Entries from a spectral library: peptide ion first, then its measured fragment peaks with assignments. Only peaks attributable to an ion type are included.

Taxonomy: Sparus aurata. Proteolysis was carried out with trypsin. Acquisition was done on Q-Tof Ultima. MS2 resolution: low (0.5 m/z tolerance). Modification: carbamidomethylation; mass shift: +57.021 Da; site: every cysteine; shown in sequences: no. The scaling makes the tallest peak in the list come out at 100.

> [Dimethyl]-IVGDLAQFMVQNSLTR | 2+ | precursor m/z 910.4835
213.17,9[a2] 241.16,81[b2] 276.17,15[y2] 298.18,26[b3] 385.22,11[a4] 389.27,12[y3] 395.21,19[b4-H2O] 413.22,100[b4] 476.30,21[y4] 498.31,26[a5]
508.31,11[b5-H2O] 526.30,73[b5] 527.30,11[b5 iso1] 573.32,12[y5-NH3] 579.35,13[b6-H2O] 590.36,25[y5] 597.35,34[b6] 598.35,12[b6 iso1] 700.38,13[y6-H2O] 701.37,13[y6-NH3]
718.41,50[y6] 725.39,10[b7] 800.42,10[y7-NH3] 817.47,48[y7] 855.47,27[b8-NH3] 872.47,22[b8] 931.50,14[y8-NH3] 948.54,65[y8] 1078.59,15[y9-NH3] 1095.59,78[y9]
1206.64,28[y10-NH3] 1223.66,57[y10] 1224.67,12[y10 iso1] 1294.70,51[y11] 1407.76,19[y12]
Probability correct: 90%

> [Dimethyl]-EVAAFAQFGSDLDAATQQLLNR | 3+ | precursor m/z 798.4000
229.13,7[a2] 257.12,62[b2] 272.15,8[y2-NH3] 289.17,13[y2] 300.16,8[a3] 310.16,5[b3-H2O] 328.16,100[b3] 381.19,4[b4-H2O] 399.20,76[b4] 402.26,16[y3]
515.34,18[y4] 546.27,21[b5] 599.31,6[b6-H2O] 617.31,9[b6] 625.39,6[y5-H2O] 643.42,19[y5] 753.45,8[y6-H2O] 754.45,8[y6-NH3] 771.48,22[y6] 872.53,34[y7]
925.60,5[y8-H2O] 943.57,29[y8] 1014.61,33[y9] 1111.64,6[y10-H2O] 1129.64,22[y10] 1224.72,5[y11-H2O] 1242.73,12[y11] 1357.74,6[y12] 1444.79,7[y13] 1501.84,13[y14]
1648.95,8[y15]
Probability correct: 90%